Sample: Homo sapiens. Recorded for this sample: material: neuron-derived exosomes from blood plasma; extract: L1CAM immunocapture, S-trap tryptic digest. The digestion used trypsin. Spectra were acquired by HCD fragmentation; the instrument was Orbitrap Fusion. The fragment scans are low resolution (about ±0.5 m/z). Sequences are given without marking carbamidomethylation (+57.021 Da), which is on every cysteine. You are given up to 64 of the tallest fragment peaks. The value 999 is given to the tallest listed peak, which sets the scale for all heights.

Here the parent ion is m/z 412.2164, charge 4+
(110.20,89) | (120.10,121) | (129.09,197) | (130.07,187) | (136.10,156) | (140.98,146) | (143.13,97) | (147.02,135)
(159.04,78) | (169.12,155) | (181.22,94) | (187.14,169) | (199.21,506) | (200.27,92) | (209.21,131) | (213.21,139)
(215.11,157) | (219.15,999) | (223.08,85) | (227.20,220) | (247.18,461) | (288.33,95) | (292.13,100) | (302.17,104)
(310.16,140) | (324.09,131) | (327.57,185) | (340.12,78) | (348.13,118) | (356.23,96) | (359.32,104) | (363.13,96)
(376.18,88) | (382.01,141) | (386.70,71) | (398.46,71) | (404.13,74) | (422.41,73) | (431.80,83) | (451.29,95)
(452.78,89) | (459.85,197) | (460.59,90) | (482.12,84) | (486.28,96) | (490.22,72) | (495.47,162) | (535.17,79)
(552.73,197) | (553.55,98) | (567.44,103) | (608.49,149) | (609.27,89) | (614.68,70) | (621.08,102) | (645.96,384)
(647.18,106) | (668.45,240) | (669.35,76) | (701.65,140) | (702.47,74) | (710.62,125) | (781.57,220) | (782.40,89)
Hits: {"LLEGEDAHLTQ[+0.9840]YKK": "90%"}
Formula: C73H116N18O25
Mass error: +0.4 ppm
Intensity explained: 32%
Bond coverage: 8 of 13
Protein: Keratin, type I cytoskeletal 17 (KRT17, Q04695)
Species: Homo sapiens
Observed mass: 1644.836 Da
Order not shown by the fragments: G4-D6, Q11-K13
Peaks accounted for:
(110.20,89) (immonium H) | (120.10,121) (n/a) | (129.09,197) (n/a) | (130.07,187) (n/a) | (136.10,156) (immonium Y) | (140.98,146) (n/a) | (143.13,97) (n/a) | (147.02,135) (y1+)
(159.04,78) (n/a) | (169.12,155) (n/a) | (181.22,94) (n/a) | (187.14,169) (n/a) | (199.21,506) (a2+) | (200.27,92) (n/a) | (209.21,131) (b2-H2O+) | (213.21,139) (n/a)
(215.11,157) (n/a) | (219.15,999) (n/a) | (223.08,85) (n/a) | (227.20,220) (b2+) | (247.18,461) (n/a) | (288.33,95) (n/a) | (292.13,100) (n/a) | (302.17,104) (n/a)
(310.16,140) (n/a) | (324.09,131) (n/a) | (327.57,185) (n/a) | (340.12,78) (n/a) | (348.13,118) (n/a) | (356.23,96) (b3+) | (359.32,104) (n/a) | (363.13,96) (n/a)
(376.18,88) (n/a) | (382.01,141) (n/a) | (386.70,71) (n/a) | (398.46,71) (n/a) | (404.13,74) (n/a) | (422.41,73) (n/a) | (431.80,83) (n/a) | (451.29,95) (n/a)
(452.78,89) (n/a) | (459.85,197) (y7++) | (460.59,90) (n/a) | (482.12,84) (n/a) | (486.28,96) (n/a) | (490.22,72) (b9++) | (495.47,162) (y8++) | (535.17,79) (n/a)
(552.73,197) (n/a) | (553.55,98) (n/a) | (567.44,103) (y4+) | (608.49,149) (n/a) | (609.27,89) (n/a) | (614.68,70) (n/a) | (621.08,102) (n/a) | (645.96,384) (y11++)
(647.18,106) (n/a) | (668.45,240) (y5+) | (669.35,76) (y5+ 13C) | (701.65,140) (n/a) | (702.47,74) (n/a) | (710.62,125) (y12++) | (781.57,220) (y6+) | (782.40,89) (y6+ 13C)